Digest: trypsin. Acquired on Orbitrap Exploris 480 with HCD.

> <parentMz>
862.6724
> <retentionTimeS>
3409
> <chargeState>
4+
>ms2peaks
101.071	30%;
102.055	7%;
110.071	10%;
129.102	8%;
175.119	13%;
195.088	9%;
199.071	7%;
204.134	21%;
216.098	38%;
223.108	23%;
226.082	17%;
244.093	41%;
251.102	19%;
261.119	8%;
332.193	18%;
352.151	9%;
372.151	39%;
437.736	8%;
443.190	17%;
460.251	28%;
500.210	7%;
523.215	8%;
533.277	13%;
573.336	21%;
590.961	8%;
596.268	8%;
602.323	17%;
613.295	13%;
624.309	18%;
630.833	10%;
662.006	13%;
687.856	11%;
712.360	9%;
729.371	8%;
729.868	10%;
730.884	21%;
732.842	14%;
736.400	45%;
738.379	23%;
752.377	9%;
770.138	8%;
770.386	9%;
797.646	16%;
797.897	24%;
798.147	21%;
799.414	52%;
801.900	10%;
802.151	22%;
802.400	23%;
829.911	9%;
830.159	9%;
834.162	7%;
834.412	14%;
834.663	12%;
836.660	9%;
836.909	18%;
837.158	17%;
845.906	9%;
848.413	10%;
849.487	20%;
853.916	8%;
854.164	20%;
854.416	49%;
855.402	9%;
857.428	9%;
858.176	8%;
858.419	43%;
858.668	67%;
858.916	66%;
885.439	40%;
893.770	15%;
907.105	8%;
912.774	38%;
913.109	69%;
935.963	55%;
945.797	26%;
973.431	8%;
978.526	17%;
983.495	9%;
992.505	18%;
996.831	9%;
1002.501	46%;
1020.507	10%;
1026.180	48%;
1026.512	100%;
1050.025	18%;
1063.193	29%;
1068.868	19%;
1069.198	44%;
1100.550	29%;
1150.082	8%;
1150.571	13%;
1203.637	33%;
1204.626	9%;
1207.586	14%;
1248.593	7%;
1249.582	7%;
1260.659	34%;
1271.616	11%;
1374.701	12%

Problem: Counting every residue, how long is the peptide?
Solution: It contains 32 residues.

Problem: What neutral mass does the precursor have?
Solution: 3446.660 Da, i.e. (m/z − 1.00728) × 4.

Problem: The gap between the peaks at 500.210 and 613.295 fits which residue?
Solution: Delta = 113.085; match: leucine or isoleucine (L/I) (residue mass 113.084).

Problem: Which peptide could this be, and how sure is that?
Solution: NEQAGLVGHQDVTDITGDHGVTVTETTFHGRR - 0.99

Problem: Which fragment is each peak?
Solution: 175.119 is y1, 437.736 is y7++, 1203.637 is y10, 602.323 is y10++, 730.884 is y13++, 799.414 is y14++, 533.277 is y14+++, 885.439 is y16++, 935.963 is y17++, 624.309 is y17+++, 992.505 is y18++, 662.006 is y18+++, 1050.025 is y19++, 1100.550 is y20++, 1150.082 is y21++, 1207.586 is y22++, 1271.616 is y23++, 893.770 is y24+++, 912.774 is y25+++, 945.797 is y26+++, 983.495 is y27+++, 1002.501 is y28+++, 1026.180 is y29+++, 1068.868 is y30+++, 801.900 is y30++++, 834.162 is y31++++, 244.093 is b2, 372.151 is b3, 443.190 is b4, 500.210 is b5, 613.295 is b6, 712.360 is b7, 1248.593 is b12, 732.842 is b14++, 857.428 is y7-NH3, 848.413 is y15-NH3++, 226.082 is b2-H2O, 596.268 is b6-NH3, 216.098 is a2, 858.176 is precursor-H2O++++, 858.419 is precursor-NH3++++, 195.088 is int GH, 101.071 is immonium Q, 102.055 is immonium E, 110.071 is immonium H, 802.151 is y30++++ iso1, 802.400 is y30++++ iso2, 834.412 is y31++++ iso1, 834.663 is y31++++ iso2, 858.668 is precursor-NH3++++ iso1, 858.916 is precursor-NH3++++ iso2, 913.109 is y25+++ iso1, 1026.512 is y29+++ iso1, 1069.198 is y30+++ iso1